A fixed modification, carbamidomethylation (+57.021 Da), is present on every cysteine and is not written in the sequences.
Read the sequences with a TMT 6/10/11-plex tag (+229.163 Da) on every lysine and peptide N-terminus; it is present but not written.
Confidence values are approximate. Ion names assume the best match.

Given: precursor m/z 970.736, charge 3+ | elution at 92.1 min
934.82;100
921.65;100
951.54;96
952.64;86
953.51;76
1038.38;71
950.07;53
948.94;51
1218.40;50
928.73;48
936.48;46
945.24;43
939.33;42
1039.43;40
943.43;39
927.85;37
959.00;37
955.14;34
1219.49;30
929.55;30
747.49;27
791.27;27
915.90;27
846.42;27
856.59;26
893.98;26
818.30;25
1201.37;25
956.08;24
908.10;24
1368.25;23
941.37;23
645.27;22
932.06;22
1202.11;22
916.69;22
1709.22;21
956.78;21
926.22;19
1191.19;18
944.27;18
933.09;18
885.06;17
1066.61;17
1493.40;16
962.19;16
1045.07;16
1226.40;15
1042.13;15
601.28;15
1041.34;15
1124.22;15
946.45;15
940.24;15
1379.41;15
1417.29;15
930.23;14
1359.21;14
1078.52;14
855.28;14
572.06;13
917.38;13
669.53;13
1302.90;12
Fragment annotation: 951.54 = y8; 1038.38 = y9; 1201.37 = y10; 601.28 = y10++; 1417.29 = y12; 645.27 = b4; 945.24 = b7; 1218.40 = b9; 1493.40 = b11; 747.49 = b11++; 791.27 = b12++; 855.28 = b13++; 1066.61 = b17++; 927.85 = b14-H2O++; 1302.90 = b21-H2O++; 917.38 = a7; 846.42 = b13-H2O++ or y14++; 1124.22 = b18++ or y19-H2O++; 1039.43 = y9 iso1; 1219.49 = b9 iso1
Peptide call: GVCVDGQCICDSEYSGDDCSELR [0.90]
Chemical formula: C111[13C]4H181N32[15N]O47S4 | Calculated mass: 2909.1775 Da | Intensity explained: 32% | Bond coverage: 9 of 22 | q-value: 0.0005 | Measured neutral mass: 2909.186 Da | Order not fixed by the main ion series: G1-V4, D5-Q7, C8-I9, C10-D11, G16-D17, D18-R23

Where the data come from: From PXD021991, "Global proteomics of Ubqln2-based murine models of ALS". The study's record names Homo sapiens and Mus musculus. Experimental condition: material: hippocampus; tmt channels: Ubqln2 knockout and wild type littermates mixed; method: TMT10-plex SPS-MS3, Orbitrap Fusion; fraction: 4. Digestion protease: trypsin. Fragmentation was carried out by CID. Fragment masses are of low resolution, good to about 0.5 m/z.